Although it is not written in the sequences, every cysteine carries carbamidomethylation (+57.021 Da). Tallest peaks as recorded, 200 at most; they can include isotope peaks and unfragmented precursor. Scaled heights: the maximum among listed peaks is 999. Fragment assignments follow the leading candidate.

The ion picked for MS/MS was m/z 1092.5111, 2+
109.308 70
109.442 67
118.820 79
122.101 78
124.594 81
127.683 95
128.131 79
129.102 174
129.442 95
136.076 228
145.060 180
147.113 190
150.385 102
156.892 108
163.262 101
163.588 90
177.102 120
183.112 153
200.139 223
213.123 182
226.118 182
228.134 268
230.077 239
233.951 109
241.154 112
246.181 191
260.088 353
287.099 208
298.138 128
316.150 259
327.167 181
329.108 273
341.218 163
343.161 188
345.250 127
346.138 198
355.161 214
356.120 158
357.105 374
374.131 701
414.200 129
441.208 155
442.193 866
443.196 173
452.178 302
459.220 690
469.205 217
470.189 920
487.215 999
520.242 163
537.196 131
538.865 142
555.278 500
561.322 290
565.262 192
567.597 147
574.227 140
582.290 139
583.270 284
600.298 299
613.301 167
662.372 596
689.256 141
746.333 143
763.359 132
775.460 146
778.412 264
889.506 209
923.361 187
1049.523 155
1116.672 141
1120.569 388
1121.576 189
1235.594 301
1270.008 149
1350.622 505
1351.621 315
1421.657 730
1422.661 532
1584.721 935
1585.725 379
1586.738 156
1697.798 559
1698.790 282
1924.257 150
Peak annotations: b5 = 487.215, y14 = 1584.721, b5-17 = 470.189, y13 = 1421.657, b4 = 374.131, a5 = 459.220, y6 = 662.372, y15 = 1697.798, y13 isotope = 1422.661, y12 = 1350.622, y10 = 1120.569, y14 isotope = 1585.725, b4-17 = 357.105, b3 = 260.088, y12 isotope = 1351.621, y11 = 1235.594, b6 = 600.298, y5 = 561.322, b6-17 = 583.270, y15 isotope = 1698.790, int NI = 228.134, int SEV = 316.150, int DN = 230.077, immonium Y = 136.076, int NI-28 = 200.139, b5-18 = 469.205, y8 = 889.506, int GDN = 287.099, a4 = 346.138, y2 = 246.181, y1 = 147.113, y10 isotope = 1121.576, int DNI = 343.161, b2 = 145.060, y1-18 = 129.102, int NIL = 341.218, b4-18 = 356.120, y14 2nd isotope = 1586.738, y9 = 1049.523, y7 = 775.460, b7-17 = 746.333, b6-18 = 582.290, b7 = 763.359, int SEV-18 = 298.138, y3 = 345.250
Plausible peptides:
* SGDNILYADDACNITSEVVK (high, 99%)
Calculated mass: 2183.0052 Da | Precursor error: +1.1 ppm | Intensity explained: 69% | Residues whose order the peaks leave open: S1-G2, S16-E17

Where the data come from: Material from Prevotella intermedia ATCC 25611 = DSM 20706 was analysed. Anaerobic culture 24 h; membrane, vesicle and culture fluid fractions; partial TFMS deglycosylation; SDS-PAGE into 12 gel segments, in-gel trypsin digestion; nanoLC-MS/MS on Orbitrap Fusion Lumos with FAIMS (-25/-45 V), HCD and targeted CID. Sample details: strain: ATCC 25611; medium: brain-heart infusion and tryptic soy broth with hemin, vitamin K and cysteine; time: 24 h growth. The digestion used trypsin. The experiment used Orbitrap Fusion Lumos as its mass spectrometer.